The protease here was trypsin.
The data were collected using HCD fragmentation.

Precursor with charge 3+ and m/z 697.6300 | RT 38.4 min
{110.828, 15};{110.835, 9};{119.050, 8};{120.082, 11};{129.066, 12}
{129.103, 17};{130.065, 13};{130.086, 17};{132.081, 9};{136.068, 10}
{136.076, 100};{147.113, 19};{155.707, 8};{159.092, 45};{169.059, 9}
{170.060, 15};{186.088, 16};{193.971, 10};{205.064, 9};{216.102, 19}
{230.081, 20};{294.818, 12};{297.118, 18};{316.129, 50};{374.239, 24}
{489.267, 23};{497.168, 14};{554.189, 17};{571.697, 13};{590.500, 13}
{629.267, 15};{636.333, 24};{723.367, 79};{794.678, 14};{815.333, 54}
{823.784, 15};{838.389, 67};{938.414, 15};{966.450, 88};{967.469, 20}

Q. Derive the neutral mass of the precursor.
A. 2089.868 Da, where the mass equals 3 times (m/z − 1.00728).

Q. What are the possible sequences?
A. WEQGQADYM(+15.99)GADSFDNIK
Probability: 0.99

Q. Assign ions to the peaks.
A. imm(F) 120.082, internal-GA 129.066, y1-H2O 129.103, y1-NH3 130.086, imm(Y) 136.076, y1 147.113, imm(W) 159.092, internal-QG 186.088, internal-M(+15.99)G 205.064, b2 316.129, y3 374.239, y4 489.267, internal-ADYM(+15.99) 497.168, b5 629.267, y5 636.333, y6 723.367, b7 815.333, y7 838.389, y9 966.450

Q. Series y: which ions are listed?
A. y1, y3, y4, y5, y6, y7 and y9.

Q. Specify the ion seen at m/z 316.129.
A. It is b2 at m/z 316.129: the first 2 residues (WE), charge 1+.